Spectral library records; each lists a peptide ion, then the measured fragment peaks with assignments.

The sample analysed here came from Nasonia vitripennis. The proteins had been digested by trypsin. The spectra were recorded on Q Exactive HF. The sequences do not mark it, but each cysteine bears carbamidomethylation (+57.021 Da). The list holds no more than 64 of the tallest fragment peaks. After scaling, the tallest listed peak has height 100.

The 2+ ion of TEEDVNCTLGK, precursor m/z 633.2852
<peaks>
102.0552 | 6 <Imm-E>
110.0715 | 21
120.0809 | 4
129.1023 | 100 <y1-18>
130.0866 | 11 <y1-17>
136.0755 | 14
140.0707 | 5
147.1126 | 20 <y1>
157.1336 | 13
168.0656 | 5
175.0868 | 7
175.1197 | 11
185.0926 | 5
185.1285 | 6
195.1130 | 6
201.1235 | 3
203.1023 | 36 <a2>
204.1348 | 7 <y2>
211.1450 | 5
212.1031 | 6
212.1403 | 5
216.0989 | 4
216.1342 | 16
223.1554 | 11
226.1195 | 6
231.0975 | 31 <b2>
235.1447 | 7
244.1661 | 5
251.1503 | 11
260.1972 | 3
276.1676 | 3
284.1716 | 5
303.1804 | 3
341.2194 | 8
475.1673 | 5 <b4>
494.3024 | 3
510.7677 | 7
516.7740 | 6
520.2482 | 5
525.2861 | 22
578.3022 | 6 <y5>
583.7866 | 3
601.8351 | 9
602.3450 | 13
611.9579 | 3
614.3934 | 5
623.8087 | 5
676.3392 | 6
692.3384 | 14 <y6>
705.3769 | 3
774.3793 | 3 <y7-17>
777.3772 | 5
791.4041 | 11 <y7>
838.4677 | 7
903.4872 | 3
906.4324 | 9 <y8>
952.5104 | 9
991.4654 | 14
1003.4996 | 5
1017.4719 | 5 <y9-18>
1020.5319 | 7
1035.4767 | 23 <y9>
1036.4930 | 9
1049.5620 | 29
</peaks>
Certainty: very strong, 99%

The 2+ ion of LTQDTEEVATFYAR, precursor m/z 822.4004
<peaks>
120.0809 | 22 <Imm-F>
126.0553 | 9
129.1023 | 59
130.0859 | 9
136.0756 | 20 <Imm-Y>
138.0547 | 14
143.1175 | 5
147.1124 | 17
159.0914 | 9
168.0653 | 5
169.1333 | 5
175.1188 | 20 <y1>
187.1440 | 14 <a2>
197.1288 | 20 <b2-18>
200.1394 | 17
201.1227 | 15 <int EV-28>
204.0863 | 16
215.1387 | 10 <b2>
218.1489 | 5
228.1328 | 5
229.1181 | 8 <int EV>
230.1143 | 5 <int TQ>
233.1637 | 14
244.0922 | 13 <int QD>
246.1551 | 9 <y2>
261.1591 | 11
302.4620 | 7
307.1427 | 18
325.1866 | 8 <b3-18>
329.1810 | 5
345.1406 | 11 <int TQD>
409.2187 | 11 <y3>
422.1726 | 5
473.2437 | 14
499.2877 | 18
556.2825 | 11 <y4>
657.3353 | 28 <y5>
667.3738 | 10
691.3454 | 9
697.3252 | 9
706.3221 | 15 <y12-18^2>
728.3741 | 63 <y6>
742.3348 | 39
743.3474 | 9
768.4232 | 5
791.3871 | 100
800.8711 | 5
813.3916 | 13 <precursor-18^2>
813.8798 | 5 <precursor-17^2>
814.3724 | 10
827.4438 | 32 <y7>
956.4803 | 37 <y8>
1052.5144 | 8
1053.5040 | 11
1085.5283 | 28 <y9>
1109.5281 | 9
1164.5416 | 5
1181.5571 | 11
1186.5742 | 27 <y10>
1228.5388 | 9
1301.6013 | 38 <y11>
1412.6313 | 12 <y12-17>
1429.6407 | 11 <y12>
1430.6637 | 8
</peaks>
Certainty: very strong, 99%

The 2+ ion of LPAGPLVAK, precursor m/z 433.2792
<peaks>
70.0657 | 34 <Imm-P>
72.0814 | 28 <Imm-V>
74.0606 | 19
84.0449 | 10
84.0812 | 25 <Imm-K-17>
86.0969 | 100 <Imm-L/I>
87.0557 | 6
88.0395 | 5
98.9844 | 11
101.0712 | 7
101.1074 | 2 <Imm-K>
102.0553 | 8
110.0714 | 10
120.0808 | 72
129.0657 | 6
129.1021 | 40 <y1-18>
130.0862 | 11 <y1-17>
136.0755 | 22
141.1018 | 8
143.1175 | 9
147.1125 | 21 <y1>
155.1180 | 3
157.1333 | 4
159.0762 | 3
169.0970 | 5
169.1329 | 4
171.0753 | 3
173.1281 | 4
175.1188 | 11
183.1489 | 8 <a2>
185.1644 | 5
186.1235 | 3
187.1437 | 26
197.1279 | 4
199.1807 | 10
200.1383 | 3 <y2-18>
201.1228 | 6 <y2-17>
204.1338 | 11
207.1125 | 13
208.9527 | 3
210.9496 | 3
211.1439 | 5 <b2>
215.1383 | 8
216.0971 | 4
218.1503 | 6 <y2>
222.6547 | 5
226.1187 | 3 <int PAG>
233.1299 | 4
233.1640 | 3
244.1645 | 4
288.2017 | 13
294.1802 | 4
319.1624 | 5
339.2030 | 3 <b4>
359.1893 | 4
363.1796 | 3
376.7362 | 42 <y8^2>
411.2165 | 2
430.2260 | 4
537.2242 | 5
584.3785 | 6 <y6>
631.3401 | 3
650.3080 | 9
655.4130 | 8 <y7>
</peaks>
Certainty: very strong, 99%